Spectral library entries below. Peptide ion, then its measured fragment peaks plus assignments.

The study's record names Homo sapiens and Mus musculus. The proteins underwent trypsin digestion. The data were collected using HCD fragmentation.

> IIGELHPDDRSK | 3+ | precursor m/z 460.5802
110.0712   58 imm H
112.0865   6 imm R-NH3
120.0807   29
127.0863   10
128.0699   8
129.1021   43 y1-H2O
130.0856   16 y1-NH3
136.0757   25
141.1018   12
143.1173   10
145.0963   11
147.1127   31 y1
158.0922   9
171.1128   9
172.0785   7
173.0914   9
173.1279   12
175.1001   7
175.1187   100
189.0866   5
189.1052   11
196.1451   5
199.1802   68 a2
200.1387   26
201.1225   7
218.1477   6
223.1546   9
227.1752   12 b2
251.1475   10
258.1570   15
260.1958   15
286.1541   19
288.2040   9
300.1525   8 internal IGE
344.1687   19
359.1781   8 y6++
371.2371   7
390.2474   6 y3
403.2187   10
409.2176   17
425.2299   7
427.7084   18 y7++
437.2125   19 internal GELH
442.2650   10
443.2380   15
484.2496   8 y8++
505.2725   14 y4
513.2324   7
530.5820   5
550.3002   6
553.2899   7
577.2833   54 y10++
589.2551   6
632.3600   7
633.8298   25 y11++
634.3278   27 y11++ M+1
660.3865   6
691.3670   15
692.3727   20
699.3315   5
704.3433   9
717.3525   89 y6
805.4329   14
854.4093   14 y7
Est. probability: 0.99

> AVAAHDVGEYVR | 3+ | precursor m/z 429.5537
110.0712   54 imm H
115.0868   11
120.0806   34
129.1019   34
130.0863   17
136.0759   15 imm Y
141.3269   5
143.1178   100 a2
143.1319   7
147.1127   38
157.1335   16
171.1126   29 b2
171.1499   8
173.0560   14
173.1285   8
175.1184   29 y1
181.0955   5
185.0924   5
185.1285   26
187.1443   11
195.0878   10
196.9857   5
199.1074   5
199.1791   5
201.1241   15
204.1342   7
209.0984   9
211.1447   12
217.0818   7
253.0939   13 internal HD
253.6242   5
260.1972   8
276.1326   11
280.1389   13 internal AAH
306.6950   6
307.1980   7
339.1667   6
352.1594   6 internal HDV
389.1830   7
389.2529   10
395.1689   18 internal AAHD
419.7388   7
437.2521   13 y3
460.2873   7
483.7332   6
487.3026   7
487.7386   66 y8++
494.2356   7
517.3079   31
523.2537   9 y9++
546.2648   7
558.7705   40 y10++
566.2918   7 y4
574.3312   23
608.3123   6 y11++
613.3834   10
623.3135   28 y5
630.3917   17
673.4017   26
722.3832   36 y6
744.4373   19
777.3597   9
837.4092   58 y7
974.4676   8 y8
Est. probability: 0.99

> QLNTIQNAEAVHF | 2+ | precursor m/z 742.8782
110.0712   81 imm H
120.0806   17 imm F
129.0656   9
129.1021   34
130.0862   15
136.0756   26
147.1127   39
169.1331   15
175.1195   11
185.0926   9
187.1441   8
196.1448   13
197.1285   54
198.0871   12 internal NT-H2O
203.1029   10
214.1550   77 a2
216.0982   17 internal NT
224.1393   16 b2-H2O
225.1219   16 b2-NH3
231.0966   10
242.1498   39 b2
285.1307   9
303.1449   100 y2
310.1751   23
311.1732   16
338.1823   10 b3-H2O
339.1659   21 b3-NH3
356.1945   13 b3
395.1935   11
396.1903   8
402.2148   15 y3
412.2184   9
422.2035   40
439.2309   15 b4-H2O
440.2146   40 b4-NH3
457.2421   14 b4
473.2509   19 y4
507.2945   12
508.2778   12
535.2889   12
602.2927   12 y5
613.2993   10 y11-H2O++
673.3287   19 y6
725.3635   13
733.3443   8
733.8737   30 prec-H2O++
750.3503   9
762.3766   8
787.3773   43 y7
897.4233   19 y8-H2O
898.4088   57 y8-NH3
915.4322   56 y8
941.4982   10
994.4857   12 b9-H2O
1028.5143   34 y9
1061.5253   51
1065.5334   20 b10-H2O
1066.5226   11 b10-NH3
1129.5675   20 y10
1164.5983   26 b11-H2O
1174.6107   18
1226.5824   9 y11-NH3
1243.6091   47 y11
1337.6761   10
Est. probability: 0.99